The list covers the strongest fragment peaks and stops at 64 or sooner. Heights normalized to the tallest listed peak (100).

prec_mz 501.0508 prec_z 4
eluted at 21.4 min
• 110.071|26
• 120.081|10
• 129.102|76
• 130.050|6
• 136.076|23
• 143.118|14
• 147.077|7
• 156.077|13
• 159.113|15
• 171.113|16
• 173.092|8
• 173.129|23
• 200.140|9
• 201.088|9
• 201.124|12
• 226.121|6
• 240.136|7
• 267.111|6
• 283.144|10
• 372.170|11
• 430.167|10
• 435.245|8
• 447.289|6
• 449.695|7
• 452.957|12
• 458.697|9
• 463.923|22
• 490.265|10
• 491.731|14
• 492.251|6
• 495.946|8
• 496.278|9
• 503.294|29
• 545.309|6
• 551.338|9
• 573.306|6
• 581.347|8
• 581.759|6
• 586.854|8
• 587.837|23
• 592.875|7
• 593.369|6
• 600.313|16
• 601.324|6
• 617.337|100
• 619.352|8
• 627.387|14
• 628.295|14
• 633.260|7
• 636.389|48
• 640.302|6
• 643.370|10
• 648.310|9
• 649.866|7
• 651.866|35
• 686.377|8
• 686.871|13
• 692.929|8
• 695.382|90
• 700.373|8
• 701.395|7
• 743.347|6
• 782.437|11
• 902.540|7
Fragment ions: 147.077 (y1 +Q), 503.294 (y4 +SRL), 617.337 (y5 +N), 171.113 (b2 +VA), 592.875 (b11(2+)), 636.389 (b12(2+) +S), 692.929 (b13(2+) +I), 581.347 (b16(3+) +NSR), 130.050 (y1-NH3), 600.313 (y5-NH3), 627.387 (b12-H2O(2+)), 143.118 (a2)
Peptide candidates:
1) VAAKKTKKSLESINSRLQ (confidence 90%)
Formula: C86H157N27O27; Monoisotopic mass: 2000.1742 Da; Bond coverage: 7 of 17; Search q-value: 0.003; Measured neutral mass: 2000.174 Da; Stretches of unproven order: V1-A2, A3-E11, S15-R16

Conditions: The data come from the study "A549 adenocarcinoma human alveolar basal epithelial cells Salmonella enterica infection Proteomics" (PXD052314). Species in the dataset: Escherichia coli and Homo sapiens. Sample conditions: strain: A549; material: cells. The analysis was done without digesting the sample with a protease. Run on Orbitrap Exploris 480, fragmented with HCD.